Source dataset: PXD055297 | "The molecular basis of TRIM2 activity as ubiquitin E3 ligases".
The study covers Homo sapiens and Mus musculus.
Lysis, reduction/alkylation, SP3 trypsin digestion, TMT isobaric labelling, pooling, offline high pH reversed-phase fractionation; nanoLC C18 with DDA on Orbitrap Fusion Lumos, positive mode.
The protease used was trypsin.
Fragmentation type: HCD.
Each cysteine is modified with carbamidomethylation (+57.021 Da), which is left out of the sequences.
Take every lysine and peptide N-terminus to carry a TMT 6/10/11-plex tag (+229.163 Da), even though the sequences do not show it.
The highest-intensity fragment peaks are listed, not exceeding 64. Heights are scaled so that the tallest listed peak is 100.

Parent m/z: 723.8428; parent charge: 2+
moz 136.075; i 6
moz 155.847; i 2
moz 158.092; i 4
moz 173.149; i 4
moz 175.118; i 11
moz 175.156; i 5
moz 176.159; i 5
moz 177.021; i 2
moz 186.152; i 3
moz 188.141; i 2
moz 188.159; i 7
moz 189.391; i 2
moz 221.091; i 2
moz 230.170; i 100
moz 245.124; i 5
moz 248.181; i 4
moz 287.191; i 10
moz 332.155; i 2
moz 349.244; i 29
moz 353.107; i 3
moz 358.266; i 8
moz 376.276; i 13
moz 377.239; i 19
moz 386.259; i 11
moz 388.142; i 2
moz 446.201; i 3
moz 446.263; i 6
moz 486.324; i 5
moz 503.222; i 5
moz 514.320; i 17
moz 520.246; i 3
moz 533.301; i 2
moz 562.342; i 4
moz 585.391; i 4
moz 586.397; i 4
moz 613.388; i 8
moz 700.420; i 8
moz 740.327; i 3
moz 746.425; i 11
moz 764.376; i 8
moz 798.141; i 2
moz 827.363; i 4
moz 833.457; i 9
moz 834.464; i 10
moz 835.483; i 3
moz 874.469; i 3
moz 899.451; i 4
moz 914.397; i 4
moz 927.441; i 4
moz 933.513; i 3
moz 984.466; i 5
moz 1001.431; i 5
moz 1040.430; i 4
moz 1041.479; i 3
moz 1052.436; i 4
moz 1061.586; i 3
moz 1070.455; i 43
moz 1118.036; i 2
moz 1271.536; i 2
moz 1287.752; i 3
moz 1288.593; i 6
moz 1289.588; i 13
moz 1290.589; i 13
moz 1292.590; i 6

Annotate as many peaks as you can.
136.075	Y immonium
158.092	y1-17
175.118	y1
230.170	whole tag
245.124	y2-17
332.155	y3-17
349.244	a1
377.239	b1
446.201	y5-17
446.263	b2
503.222	y6-17
520.246	y6
533.301	b3
740.327	y8
764.376	b6
827.363	y9
899.451	a7
914.397	y10
927.441	b7
984.466	b8
1001.431	y11
1041.479	b9
1052.436	y12-18
1070.455	y12

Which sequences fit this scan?
FS[Dehydrated]SSSGYGGGSSR, 90%

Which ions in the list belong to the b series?
b1, b2, b3, b6, b7, b8 and b9.